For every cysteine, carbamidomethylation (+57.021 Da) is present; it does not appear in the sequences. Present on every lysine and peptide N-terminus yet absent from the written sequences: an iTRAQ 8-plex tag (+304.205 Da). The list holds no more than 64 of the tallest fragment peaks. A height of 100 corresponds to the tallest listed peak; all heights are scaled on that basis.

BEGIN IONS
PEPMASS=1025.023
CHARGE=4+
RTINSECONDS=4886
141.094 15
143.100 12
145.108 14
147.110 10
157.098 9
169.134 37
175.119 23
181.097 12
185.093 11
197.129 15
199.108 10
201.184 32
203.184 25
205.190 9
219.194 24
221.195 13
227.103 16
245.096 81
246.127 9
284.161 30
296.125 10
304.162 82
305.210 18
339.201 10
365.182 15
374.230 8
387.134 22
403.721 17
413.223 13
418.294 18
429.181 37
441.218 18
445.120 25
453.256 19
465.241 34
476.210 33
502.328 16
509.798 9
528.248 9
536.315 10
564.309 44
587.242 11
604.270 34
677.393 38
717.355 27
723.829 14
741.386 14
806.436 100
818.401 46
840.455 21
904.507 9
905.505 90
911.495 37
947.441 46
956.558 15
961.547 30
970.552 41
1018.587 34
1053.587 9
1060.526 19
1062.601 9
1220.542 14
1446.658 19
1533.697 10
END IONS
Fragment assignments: y1 +R = 175.12 | y2 +E = 304.16 | y4 +GD = 476.21 | y5 +Q = 604.27 | y6 +L = 717.36 | y7 +T = 818.40 | y8 +E = 947.44 | y9 +L = 1060.53 | y10 +C = 1220.54 | y12 +PE = 1446.66 | y12++ = 723.83 | y13 +S = 1533.70 | b1 +C = 465.24 | b2 +V = 564.31 | b3 +L = 677.39 | b4 +E = 806.44 | b5 +V = 905.51 | b6 +I = 1018.59 | b12++ = 970.55 | b14++ +PS = 1062.60 | y5-NH3 = 587.24 | b12-H2O++ = 961.55 | b14-H2O++ = 1053.59 | a2 = 536.32 | internal PS-CO = 157.10 | internal PV-CO = 169.13 | internal PS = 185.09 | internal PV = 197.13 | internal PE-CO = 199.11 | internal PE = 227.10 | internal PM(ox) = 245.10 | internal PVS = 284.16 | internal PEC = 387.13 | internal PSPM(ox) = 429.18 | internal PM(ox)PV = 441.22 | internal PM(ox)PVS = 528.25 | intact tag = 305.21
Peptide: CVLEVISDSLSKPSPM(ox)PVSPECLETLQGDER [99%]
Modifications: oxidation on M16; Calculated monoisotopic mass: 4096.0628 Da; Protein: Chromogranin-A (Chga, P10354); Protein positions: 35-65; Observed mass: 4096.063 Da; Order taken from the database: S7-K12, P13-S14, P15-V18, P20-E21, G28-D29

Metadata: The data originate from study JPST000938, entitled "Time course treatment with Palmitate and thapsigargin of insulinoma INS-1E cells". Taxon: Rattus rattus. Experimental condition: material: INS-1E insulinoma cells; strain: INS-1E. Digest: trypsin. Fragment spectra were generated by HCD and measured on LTQ Orbitrap Velos.